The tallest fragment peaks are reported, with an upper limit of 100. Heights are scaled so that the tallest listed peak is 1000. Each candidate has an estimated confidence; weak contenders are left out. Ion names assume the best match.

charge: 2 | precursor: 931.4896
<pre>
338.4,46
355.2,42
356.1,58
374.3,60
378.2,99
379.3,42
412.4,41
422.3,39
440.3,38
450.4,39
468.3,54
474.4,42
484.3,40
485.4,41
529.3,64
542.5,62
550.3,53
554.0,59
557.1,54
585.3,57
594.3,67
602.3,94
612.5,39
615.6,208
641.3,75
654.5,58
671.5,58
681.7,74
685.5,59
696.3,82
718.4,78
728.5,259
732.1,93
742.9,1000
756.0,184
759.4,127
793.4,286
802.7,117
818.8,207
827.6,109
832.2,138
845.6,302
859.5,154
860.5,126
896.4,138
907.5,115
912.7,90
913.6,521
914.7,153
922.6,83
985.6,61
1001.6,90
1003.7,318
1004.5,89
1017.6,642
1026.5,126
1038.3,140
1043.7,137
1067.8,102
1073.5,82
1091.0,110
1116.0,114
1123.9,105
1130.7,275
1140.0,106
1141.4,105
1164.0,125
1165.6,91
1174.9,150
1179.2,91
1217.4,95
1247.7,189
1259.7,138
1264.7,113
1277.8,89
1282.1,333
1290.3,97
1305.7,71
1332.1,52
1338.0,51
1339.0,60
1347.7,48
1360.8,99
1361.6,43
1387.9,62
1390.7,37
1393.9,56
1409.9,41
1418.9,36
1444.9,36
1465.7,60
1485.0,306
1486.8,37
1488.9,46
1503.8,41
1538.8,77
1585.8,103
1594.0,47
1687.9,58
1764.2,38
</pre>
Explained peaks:
742.9	y(13)²⁺
1017.6	y(9)
913.6	y(8)-NH3
1003.7	b(9)
1485.0	y(13)
845.6	b(7)
793.4	y(14)²⁺
1130.7	y(10)
728.5	y(6)
615.6	y(5)
1247.7	b(11)
859.5	y(7)
914.7	y(8)-NH3+i
1259.7	y(11)
827.6	b(7)-H2O
1585.8	y(14) or b(14)-NH3
1360.8	b(12)
378.2	b(3)
1004.5	b(9)+i
922.6	parent-H2O²⁺
1387.9	y(12)
985.6	b(9)-H2O
374.3	y(3)
1687.9	a(15)
585.3	b(5)-H2O
1488.9	b(13)
1361.6	b(12)+i
485.4	y(4)-NH3
484.3	y(4)-H2O
Proposed peptide: [Delta:H(2)C(2)]-SYTPQEISAMILQNLK
Assignment confidence: 0.85
Alternative assignments: anything else (prob. 0.15)
Cleavages seen: 11 of 15
Organism: Staphylococcus aureus
Residues whose order the peaks leave open: S1-Y2, S8-A9, N14-K16

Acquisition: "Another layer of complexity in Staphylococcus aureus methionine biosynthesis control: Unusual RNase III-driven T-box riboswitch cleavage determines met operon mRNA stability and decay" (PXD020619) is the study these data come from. The sample derives from Staphylococcus aureus subsp. aureus str. Newman. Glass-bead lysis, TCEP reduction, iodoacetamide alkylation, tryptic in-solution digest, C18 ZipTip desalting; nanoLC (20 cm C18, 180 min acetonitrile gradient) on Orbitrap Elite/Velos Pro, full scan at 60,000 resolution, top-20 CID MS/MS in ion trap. Sample details: strain: Newman; material: cells; medium: chemically defined medium without methionine; treatment: methionine addition after methionine deprivation; dose: 10 mM methionine. Proteins were subjected to digestion with trypsin. Fragments were measured at unit resolution, so match them within 0.5 m/z.